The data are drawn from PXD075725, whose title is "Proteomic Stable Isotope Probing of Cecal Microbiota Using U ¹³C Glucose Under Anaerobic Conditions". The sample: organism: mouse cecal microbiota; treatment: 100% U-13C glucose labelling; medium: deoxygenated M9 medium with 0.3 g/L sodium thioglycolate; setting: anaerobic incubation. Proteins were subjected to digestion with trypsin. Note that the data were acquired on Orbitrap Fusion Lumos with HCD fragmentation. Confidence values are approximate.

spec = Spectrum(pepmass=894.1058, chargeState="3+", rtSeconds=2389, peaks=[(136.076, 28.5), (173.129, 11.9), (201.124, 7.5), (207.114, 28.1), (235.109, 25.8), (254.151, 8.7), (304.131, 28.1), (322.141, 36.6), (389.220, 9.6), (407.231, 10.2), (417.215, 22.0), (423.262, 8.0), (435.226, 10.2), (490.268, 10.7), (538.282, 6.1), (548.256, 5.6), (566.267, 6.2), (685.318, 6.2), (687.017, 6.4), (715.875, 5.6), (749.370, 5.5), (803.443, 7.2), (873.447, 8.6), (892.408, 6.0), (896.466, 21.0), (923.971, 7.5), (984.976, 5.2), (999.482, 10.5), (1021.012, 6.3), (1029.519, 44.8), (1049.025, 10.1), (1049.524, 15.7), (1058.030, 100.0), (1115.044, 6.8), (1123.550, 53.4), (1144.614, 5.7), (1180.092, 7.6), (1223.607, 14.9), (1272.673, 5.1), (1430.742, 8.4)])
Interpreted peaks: 423.262 (y_3), 803.443 (y_6), 1144.614 (y_10), 1272.673 (y_12), 1430.742 (y_14), 715.875 (y_14++), 873.447 (y_17++), 923.971 (y_18++), 1029.519 (y_20++), 1058.030 (y_21++), 1123.550 (y_22++), 1180.092 (y_23++), 1223.607 (y_24++), 235.109 (b_2), 322.141 (b_3), 435.226 (b_4), 566.267 (b_5), 1021.012 (y_20-NH3++), 1049.025 (y_21-H2O++), 1049.524 (y_21-NH3++), 1115.044 (y_22-NH3++), 304.131 (b_3-H2O), 417.215 (b_4-H2O), 548.256 (b_5-H2O), 207.114 (a_2), 407.231 (a_4), 173.129 (internal SL-CO), 201.124 (internal SL), 136.076 (imm Y)
Sequence: YASLMGPNTSLDGTGAGGNIHKDYIK - very high
Chemical formula: C116H182N32O39S; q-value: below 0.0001; Order not fixed by the main ion series: Y1-A2, P7-N8, S10-D12, G13-T14, G15-A16, G17-I20, H21-D23, Y24-K26